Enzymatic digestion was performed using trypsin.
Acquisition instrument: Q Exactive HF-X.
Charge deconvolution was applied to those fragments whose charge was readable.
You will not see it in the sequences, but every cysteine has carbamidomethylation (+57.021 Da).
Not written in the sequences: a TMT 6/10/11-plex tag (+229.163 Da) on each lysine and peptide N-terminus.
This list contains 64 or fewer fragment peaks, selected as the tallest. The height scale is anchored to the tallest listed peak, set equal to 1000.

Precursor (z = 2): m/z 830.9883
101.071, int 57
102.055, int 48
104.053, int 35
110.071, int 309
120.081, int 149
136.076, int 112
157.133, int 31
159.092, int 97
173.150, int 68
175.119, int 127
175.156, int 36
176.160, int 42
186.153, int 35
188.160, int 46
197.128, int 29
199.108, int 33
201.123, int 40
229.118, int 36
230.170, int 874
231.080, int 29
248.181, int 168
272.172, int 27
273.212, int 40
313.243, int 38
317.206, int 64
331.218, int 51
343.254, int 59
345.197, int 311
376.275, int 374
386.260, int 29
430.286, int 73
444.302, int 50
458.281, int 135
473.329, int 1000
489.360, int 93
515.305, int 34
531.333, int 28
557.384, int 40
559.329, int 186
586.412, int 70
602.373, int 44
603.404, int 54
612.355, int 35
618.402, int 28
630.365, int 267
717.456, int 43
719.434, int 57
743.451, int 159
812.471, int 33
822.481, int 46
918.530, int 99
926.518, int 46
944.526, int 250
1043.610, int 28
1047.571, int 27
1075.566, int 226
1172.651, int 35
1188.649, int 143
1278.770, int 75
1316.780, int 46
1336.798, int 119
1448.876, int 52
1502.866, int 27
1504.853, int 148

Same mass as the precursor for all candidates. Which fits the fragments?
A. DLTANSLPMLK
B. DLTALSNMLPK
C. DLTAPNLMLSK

Choice B, DLTALSNMLPK.

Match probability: 99%
Assigned peaks: 104.053: immonium M, 201.123: int LS, 230.170: intact tag, 317.206: a1, 345.197: b1, 376.275: y1, 430.286: a2, 458.281: b2, 473.329: y2, 531.333: a3, 559.329: b3, 586.412: y3, 602.373: a4, 612.355: b4-H2O, 630.365: b4, 717.456: y4, 743.451: b5, 812.471: b6-H2O, 822.481: precursor-NH3^2, 918.530: y6, 926.518: b7-H2O, 944.526: b7, 1047.571: a8, 1075.566: b8, 1188.649: b9, 1316.780: y10